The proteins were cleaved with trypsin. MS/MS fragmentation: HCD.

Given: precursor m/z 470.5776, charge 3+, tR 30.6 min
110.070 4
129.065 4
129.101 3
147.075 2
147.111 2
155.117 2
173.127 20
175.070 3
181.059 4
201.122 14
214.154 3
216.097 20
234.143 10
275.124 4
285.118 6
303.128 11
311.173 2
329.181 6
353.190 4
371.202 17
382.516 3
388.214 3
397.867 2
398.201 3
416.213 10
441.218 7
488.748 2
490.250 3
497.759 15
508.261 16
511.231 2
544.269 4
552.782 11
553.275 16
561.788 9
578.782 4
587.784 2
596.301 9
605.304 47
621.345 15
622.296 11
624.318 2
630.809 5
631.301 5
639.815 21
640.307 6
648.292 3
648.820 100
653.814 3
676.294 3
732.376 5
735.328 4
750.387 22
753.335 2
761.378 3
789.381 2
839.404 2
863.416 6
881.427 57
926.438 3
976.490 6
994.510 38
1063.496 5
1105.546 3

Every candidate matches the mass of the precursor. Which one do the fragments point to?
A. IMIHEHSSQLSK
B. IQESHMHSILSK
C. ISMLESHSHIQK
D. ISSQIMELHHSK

The answer is D, ISSQIMELHHSK. Matches (b and y ions) = 6 for A, 4 for B, 4 for C and 17 for D.

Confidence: 0.99
Peaks accounted for:
110.070 → imm(H)
129.101 → y1-H2O
147.075 → int SS-CO
147.111 → y1
173.127 → a2
175.070 → int SS
201.122 → b2
216.097 → int SQ
234.143 → y2
275.124 → int HH
285.118 → int SSQ-H2O
303.128 → int SSQ
311.173 → y5^2+
329.181 → int SQI
353.190 → y3-H2O
371.202 → y3
398.201 → b4-H2O
416.213 → b4
441.218 → y7^2+
490.250 → y4-H2O
497.759 → y8^2+
508.261 → y4
511.231 → int MELH
552.782 → y9-H2O^2+
553.275 → y9-NH3^2+
561.788 → y9^2+
596.301 → y10-H2O^2+
605.304 → y10^2+
621.345 → y5
639.815 → y11-H2O^2+
640.307 → y11-NH3^2+
648.820 → y11^2+
732.376 → y6-H2O
750.387 → y6
789.381 → b7
863.416 → y7-H2O
881.427 → y7
994.510 → y8
1105.546 → y9-NH3